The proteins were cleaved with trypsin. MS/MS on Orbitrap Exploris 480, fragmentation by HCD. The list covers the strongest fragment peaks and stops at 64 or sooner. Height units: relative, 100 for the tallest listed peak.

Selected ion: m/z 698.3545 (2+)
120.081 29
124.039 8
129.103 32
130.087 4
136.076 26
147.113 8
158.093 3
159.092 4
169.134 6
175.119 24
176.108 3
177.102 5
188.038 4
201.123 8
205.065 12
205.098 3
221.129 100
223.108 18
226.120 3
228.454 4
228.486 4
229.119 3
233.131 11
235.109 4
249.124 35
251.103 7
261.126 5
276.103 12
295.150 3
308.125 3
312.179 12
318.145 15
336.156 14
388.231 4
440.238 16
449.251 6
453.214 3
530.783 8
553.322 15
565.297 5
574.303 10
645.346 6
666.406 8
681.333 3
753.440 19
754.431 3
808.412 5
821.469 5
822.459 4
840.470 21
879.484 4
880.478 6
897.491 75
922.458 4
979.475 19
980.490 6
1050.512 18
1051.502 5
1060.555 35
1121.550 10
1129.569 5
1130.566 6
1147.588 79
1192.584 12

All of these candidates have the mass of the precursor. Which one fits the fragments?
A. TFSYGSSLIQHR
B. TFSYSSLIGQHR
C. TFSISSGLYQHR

A
b and y ions matched: 15 for A, 11 for B and 9 for C.

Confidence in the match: confident
Annotation: a2+ at 221.129 | y10+ at 1147.588 | y8+ at 897.491 | y9+ at 1060.555 | b2+ at 249.124 | immonium F at 120.081 | immonium Y at 136.076 | y1+ at 175.119 | y7+ at 840.470 | y6+ at 753.440 | internal SY-CO at 223.108 | y3+ at 440.238 | b3-H2O+ at 318.145 | y4+ at 553.322 | b3+ at 336.156 | y2+ at 312.179 | y10++ at 574.303 | y5+ at 666.406 | y9++ at 530.783 | internal SL at 201.123 | internal SY at 251.103 | y8++ at 449.251 | y10-NH3+ at 1130.566 | y10-H2O+ at 1129.569 | y10-H2O++ at 565.297 | internal FS at 235.109 | y8-H2O+ at 879.484 | y7-H2O+ at 822.459 | y1-NH3+ at 158.093 | y2-NH3+ at 295.150 | internal SYG at 308.125
Probably mixed in: GM(ox)AAAGNYAWVNR, 2+, precursor 698.83. Ions: b2+ at 205.065 | b3+ at 276.103 | y3+ at 388.231 | y5+ at 645.346 | y6+ at 808.412 | y7+ at 922.458 | y8+ at 979.475 | y9+ at 1050.512 | y10+ at 1121.550 | y11+ at 1192.584